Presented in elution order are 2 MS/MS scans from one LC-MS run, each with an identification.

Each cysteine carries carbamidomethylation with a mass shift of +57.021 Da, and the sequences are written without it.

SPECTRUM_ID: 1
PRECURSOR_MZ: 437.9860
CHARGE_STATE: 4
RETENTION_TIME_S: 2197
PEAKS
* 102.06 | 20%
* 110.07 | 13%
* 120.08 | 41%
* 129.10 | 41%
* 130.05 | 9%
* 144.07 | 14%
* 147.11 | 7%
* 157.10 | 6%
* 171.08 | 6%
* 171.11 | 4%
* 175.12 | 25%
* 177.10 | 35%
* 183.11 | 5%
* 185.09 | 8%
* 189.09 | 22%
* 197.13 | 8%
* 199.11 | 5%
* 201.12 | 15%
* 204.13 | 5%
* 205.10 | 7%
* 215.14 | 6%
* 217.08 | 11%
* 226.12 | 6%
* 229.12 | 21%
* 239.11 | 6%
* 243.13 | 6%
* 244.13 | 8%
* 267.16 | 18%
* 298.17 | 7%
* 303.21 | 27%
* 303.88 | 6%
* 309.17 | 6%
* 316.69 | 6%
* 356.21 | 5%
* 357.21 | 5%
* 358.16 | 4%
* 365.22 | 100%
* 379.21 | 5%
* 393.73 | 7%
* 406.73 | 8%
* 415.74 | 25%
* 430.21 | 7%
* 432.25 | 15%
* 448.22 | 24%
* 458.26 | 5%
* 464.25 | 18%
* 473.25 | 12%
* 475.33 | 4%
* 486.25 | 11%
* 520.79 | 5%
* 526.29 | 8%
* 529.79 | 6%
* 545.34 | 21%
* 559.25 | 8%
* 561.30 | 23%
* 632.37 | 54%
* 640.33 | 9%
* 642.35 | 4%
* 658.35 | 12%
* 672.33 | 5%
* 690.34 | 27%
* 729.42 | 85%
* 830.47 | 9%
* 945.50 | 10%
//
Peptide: GFKDLELDTPSIEKR via the M+1 peak
Reliability: 99%
Bond coverage: 12 of 14
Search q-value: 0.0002
Protein match: Ryanodine receptor 2 (RYR2, Q92736)
Identified fragments:
mz,ion
102.06,Imm-E
120.08,Imm-F
157.10,internal PS-CO
171.11,internal TP-CO
175.12,y1
177.10,a2
183.11,internal SI-H2O
185.09,internal PS
189.09,internal DT-CO
199.11,internal TP
201.12,internal SI
205.10,b2
215.14,internal LE-CO
217.08,internal DT
229.12,internal DL
243.13,internal LE
244.13,internal KD
298.17,internal PSI
303.21,y2
316.69,y5^2
356.21,y6-H2O^2
357.21,internal KDL
358.16,internal DLE
365.22,y6^2
406.73,y7-H2O^2
415.74,y7^2
430.21,b4-H2O
432.25,y3
448.22,b4
458.26,internal SIEK
464.25,y8-H2O^2
473.25,y8^2
486.25,internal KDLE
520.79,y9-H2O^2
529.79,y9^2
545.34,y4
561.30,b5
632.37,y5
672.33,b6-H2O
690.34,b6
729.42,y6
830.47,y7
945.50,y8

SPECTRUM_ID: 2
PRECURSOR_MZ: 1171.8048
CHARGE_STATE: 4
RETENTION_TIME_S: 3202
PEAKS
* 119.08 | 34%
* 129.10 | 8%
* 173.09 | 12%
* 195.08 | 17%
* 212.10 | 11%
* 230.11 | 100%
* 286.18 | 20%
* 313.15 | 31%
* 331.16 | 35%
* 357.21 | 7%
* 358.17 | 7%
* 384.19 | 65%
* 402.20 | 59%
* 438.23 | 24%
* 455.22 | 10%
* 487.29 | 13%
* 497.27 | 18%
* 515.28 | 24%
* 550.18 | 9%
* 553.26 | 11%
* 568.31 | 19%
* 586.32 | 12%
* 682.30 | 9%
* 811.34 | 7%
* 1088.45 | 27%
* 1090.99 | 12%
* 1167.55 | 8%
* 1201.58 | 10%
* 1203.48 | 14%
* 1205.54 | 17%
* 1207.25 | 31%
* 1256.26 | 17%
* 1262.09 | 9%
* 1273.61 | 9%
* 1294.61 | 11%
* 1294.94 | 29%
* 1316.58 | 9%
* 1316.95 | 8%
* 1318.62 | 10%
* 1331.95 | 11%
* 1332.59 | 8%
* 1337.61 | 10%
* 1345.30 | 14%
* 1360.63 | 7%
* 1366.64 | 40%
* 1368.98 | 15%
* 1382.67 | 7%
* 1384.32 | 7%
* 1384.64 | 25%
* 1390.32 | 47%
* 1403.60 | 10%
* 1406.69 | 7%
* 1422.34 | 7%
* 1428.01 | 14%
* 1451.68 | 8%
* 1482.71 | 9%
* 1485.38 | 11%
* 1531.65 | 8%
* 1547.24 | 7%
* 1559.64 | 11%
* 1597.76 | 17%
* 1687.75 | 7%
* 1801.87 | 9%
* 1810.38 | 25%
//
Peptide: TQTAIASEDM[Oxidation]PNTLTEAEKLLTQHENIKNEIDNYEEDYQK via the M+1 peak
Reliability: 98%
Bond coverage: 25 of 39
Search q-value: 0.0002
Protein match: Spectrin beta chain, non-erythrocytic 1 (SPTBN1, Q01082)
Identified fragments:
mz,ion
129.10,y1-H2O
173.09,internal TA
212.10,b2-H2O
230.11,b2
286.18,internal TAI
313.15,b3-H2O
331.16,b3
357.21,internal TAIA
384.19,b4-H2O
402.20,b4
438.23,y3
487.29,a5
497.27,b5-H2O
515.28,b5
553.26,y4
568.31,b6-H2O
586.32,b6
682.30,y5
811.34,y6
1088.45,y8
1090.99,y17^2
1203.48,y9
1205.54,y19^2
1207.25,y30^3
1256.26,y31^3
1262.09,y20^2
1294.61,y32^3
1294.94,y32^3 13C
1318.62,y21^2
1337.61,y33^3
1366.64,y34^3
1382.67,y22^2
1390.32,y35^3
1428.01,y36^3
1451.68,y37^3
1482.71,y24^2
1485.38,y38^3
1547.24,y25^2
1559.64,y12
1597.76,y26^2
1687.75,y13
1801.87,y30-NH3^2
1810.38,y30^2

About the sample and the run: This sample is of Homo sapiens origin. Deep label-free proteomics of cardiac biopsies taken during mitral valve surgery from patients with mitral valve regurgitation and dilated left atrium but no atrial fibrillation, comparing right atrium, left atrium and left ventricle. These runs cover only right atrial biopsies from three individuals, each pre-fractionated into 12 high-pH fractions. Conditions of this sample: material: right atrium biopsy; clinical group: mitral valve regurgitation; fraction: 10. Digestion protease: trypsin. Spectra were acquired by HCD fragmentation; the instrument was Q Exactive.